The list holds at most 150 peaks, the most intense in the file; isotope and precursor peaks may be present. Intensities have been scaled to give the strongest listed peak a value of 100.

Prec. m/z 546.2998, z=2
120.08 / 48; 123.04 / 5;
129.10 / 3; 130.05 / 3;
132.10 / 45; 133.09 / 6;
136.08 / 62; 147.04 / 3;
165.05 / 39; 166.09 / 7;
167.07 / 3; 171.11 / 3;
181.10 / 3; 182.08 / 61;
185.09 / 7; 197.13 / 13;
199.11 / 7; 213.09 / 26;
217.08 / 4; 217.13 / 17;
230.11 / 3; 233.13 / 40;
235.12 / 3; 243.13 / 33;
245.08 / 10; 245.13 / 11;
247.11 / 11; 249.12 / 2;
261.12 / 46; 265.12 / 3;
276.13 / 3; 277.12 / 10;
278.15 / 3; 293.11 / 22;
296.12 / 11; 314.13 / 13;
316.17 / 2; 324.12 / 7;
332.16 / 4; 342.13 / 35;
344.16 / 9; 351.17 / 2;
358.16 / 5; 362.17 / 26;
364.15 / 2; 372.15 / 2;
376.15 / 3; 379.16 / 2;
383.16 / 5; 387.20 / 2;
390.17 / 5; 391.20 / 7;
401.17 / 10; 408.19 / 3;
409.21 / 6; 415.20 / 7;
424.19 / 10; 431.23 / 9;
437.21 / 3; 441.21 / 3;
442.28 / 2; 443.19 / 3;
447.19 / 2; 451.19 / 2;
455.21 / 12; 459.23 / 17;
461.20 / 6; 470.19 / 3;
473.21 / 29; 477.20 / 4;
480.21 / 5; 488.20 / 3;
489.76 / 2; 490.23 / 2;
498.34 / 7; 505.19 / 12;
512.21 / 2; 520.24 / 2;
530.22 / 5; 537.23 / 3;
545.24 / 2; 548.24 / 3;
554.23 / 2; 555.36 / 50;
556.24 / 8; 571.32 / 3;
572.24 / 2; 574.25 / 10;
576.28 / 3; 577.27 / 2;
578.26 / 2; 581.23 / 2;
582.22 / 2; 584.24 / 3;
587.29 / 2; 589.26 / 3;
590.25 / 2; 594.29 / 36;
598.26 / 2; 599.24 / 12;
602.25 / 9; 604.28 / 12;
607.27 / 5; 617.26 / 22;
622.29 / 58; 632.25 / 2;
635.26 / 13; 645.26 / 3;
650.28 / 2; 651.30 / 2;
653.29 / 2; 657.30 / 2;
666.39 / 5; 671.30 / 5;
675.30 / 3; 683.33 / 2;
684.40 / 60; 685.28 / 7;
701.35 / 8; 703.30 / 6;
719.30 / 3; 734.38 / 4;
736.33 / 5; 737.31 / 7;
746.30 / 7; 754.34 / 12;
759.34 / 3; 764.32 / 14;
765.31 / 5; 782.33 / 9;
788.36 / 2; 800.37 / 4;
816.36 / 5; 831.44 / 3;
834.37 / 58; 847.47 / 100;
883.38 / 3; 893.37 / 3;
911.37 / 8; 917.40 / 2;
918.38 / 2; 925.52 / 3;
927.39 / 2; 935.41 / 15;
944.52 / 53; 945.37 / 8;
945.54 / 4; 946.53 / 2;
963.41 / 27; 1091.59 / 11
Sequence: FPYEGPLRL (99%)
Molecular formula: C53H78N12O13
Share of listed intensity explained: 26%
Bonds covered: 6 of 8
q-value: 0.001
Peak identities:
m/z 132.10: y1
m/z 136.08: immonium Y
m/z 217.13: a2
m/z 245.13: b2
m/z 372.15: internal PYE-H2O
m/z 390.17: internal PYE
m/z 408.19: b3
m/z 498.34: y4
m/z 537.23: b4
m/z 555.36: y5
m/z 666.39: y6-H2O
m/z 684.40: y6
m/z 847.47: y7
m/z 944.52: y8
m/z 1091.59: precursor

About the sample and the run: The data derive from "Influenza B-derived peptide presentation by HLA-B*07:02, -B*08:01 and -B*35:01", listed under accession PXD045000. Sample source (organism): Homo sapiens. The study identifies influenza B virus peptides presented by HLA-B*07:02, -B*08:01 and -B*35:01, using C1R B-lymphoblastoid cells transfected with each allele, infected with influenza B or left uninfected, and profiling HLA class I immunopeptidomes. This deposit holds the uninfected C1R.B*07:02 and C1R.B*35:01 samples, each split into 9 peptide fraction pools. Recorded for this sample: strain: C1R.B*35:01; material: B-lymphoblastoid cells; genotype: transfected with HLA-B*35:01; treatment: uninfected; extract: HLA class I peptides immunopurified with W6/32 antibody; fraction: pool 9. No enzymatic digestion preceded the measurement of these peptides. Which instrument? Q Exactive.